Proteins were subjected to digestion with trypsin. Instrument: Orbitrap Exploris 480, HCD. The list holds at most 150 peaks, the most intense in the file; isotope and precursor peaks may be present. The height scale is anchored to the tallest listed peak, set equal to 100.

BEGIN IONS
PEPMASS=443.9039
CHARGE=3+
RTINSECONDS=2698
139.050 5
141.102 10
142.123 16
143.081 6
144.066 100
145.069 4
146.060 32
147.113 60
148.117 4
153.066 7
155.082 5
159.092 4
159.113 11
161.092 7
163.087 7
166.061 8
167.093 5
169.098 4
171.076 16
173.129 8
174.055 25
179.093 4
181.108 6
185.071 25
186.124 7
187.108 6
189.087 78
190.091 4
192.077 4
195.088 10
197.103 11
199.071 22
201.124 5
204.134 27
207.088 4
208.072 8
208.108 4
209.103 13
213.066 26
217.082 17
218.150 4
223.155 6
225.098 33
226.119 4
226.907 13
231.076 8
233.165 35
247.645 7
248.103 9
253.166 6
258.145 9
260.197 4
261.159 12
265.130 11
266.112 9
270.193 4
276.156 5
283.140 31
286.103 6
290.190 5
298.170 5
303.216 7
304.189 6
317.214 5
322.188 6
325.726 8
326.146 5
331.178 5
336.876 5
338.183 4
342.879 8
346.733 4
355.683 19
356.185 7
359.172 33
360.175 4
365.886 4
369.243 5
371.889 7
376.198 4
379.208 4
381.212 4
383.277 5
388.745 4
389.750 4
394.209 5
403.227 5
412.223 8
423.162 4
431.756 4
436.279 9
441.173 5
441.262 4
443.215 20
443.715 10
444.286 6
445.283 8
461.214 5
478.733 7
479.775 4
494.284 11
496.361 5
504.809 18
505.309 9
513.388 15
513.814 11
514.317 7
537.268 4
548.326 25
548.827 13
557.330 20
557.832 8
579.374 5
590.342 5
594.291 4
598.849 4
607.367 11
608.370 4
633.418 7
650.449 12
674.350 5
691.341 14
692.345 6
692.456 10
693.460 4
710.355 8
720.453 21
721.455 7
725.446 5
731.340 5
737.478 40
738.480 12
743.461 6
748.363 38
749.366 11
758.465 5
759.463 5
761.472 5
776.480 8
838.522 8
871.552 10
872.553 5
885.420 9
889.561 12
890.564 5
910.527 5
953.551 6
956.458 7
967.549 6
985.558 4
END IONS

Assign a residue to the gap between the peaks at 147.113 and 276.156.
It works out to 129.043, which fits glutamate (E) (residue mass 129.043).

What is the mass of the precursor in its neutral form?
1328.690 Da = 3 × (m/z − 1.00728).

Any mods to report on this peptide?
No modification to report.

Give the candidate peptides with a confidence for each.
{"IFLAHGPGFNEK": "high"}

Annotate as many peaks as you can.
| m/z | ion |
|---|---|
| 147.11 | y1 |
| 276.16 | y2 |
| 537.27 | y4 |
| 594.29 | y5 |
| 691.34 | y6 |
| 748.36 | y7 |
| 885.42 | y8 |
| 956.46 | y9 |
| 478.73 | y9^2+ |
| 261.16 | b2 |
| 258.15 | y2-H2O |
| 731.34 | y7-NH3 |
| 233.17 | a2 |
| 148.12 | y1 13C |
| 692.35 | y6 13C |
| 749.37 | y7 13C |